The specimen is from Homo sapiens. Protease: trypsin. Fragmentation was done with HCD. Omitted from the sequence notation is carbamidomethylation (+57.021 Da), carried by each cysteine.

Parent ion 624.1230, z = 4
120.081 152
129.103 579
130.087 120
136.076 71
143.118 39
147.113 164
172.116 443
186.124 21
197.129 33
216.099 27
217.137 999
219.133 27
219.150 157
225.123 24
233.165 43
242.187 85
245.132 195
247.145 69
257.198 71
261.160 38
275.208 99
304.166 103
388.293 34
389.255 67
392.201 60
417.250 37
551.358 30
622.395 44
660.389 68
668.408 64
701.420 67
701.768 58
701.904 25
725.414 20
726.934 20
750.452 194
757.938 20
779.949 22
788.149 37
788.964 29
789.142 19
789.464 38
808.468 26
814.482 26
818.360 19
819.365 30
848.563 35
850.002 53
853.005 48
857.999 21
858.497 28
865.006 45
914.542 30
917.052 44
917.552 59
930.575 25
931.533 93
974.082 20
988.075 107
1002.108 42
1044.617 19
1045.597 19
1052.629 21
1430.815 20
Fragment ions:
- imm(F), 120.081
- y1-H2O, 129.103
- y1-NH3, 130.087
- imm(Y), 136.076
- y1, 147.113
- a2, 217.137
- int FV-CO, 219.150
- int IF-CO, 233.165
- int IK, 242.187
- b2, 245.132
- int FV, 247.145
- y2-H2O, 257.198
- int IF, 261.160
- y2, 275.208
- int FVG, 304.166
- y3, 388.293
- b3, 392.201
- int IFVG, 417.250
- y4, 551.358
- y5, 622.395
- y11++, 660.389
- y17+++, 668.408
- y19+++, 750.452
- y13-H2O++, 779.949
- y20+++, 788.149
- y13++, 788.964
- b7, 789.464
- y7, 848.563
- y14++, 853.005
- y15++, 917.052
- y15++ isotope, 917.552
- y17++, 1002.108
- y12-H2O, 1430.815
Ranked matches:
* MIFVGIKKKEERADLIAYLKK - 99%
Formula: C116H197N29O29S
Mass error: +3.1 ppm
Share of listed intensity explained: 72%
Taxon: Homo sapiens
Order taken from the database: G5-I6, K9-E10, E11-D14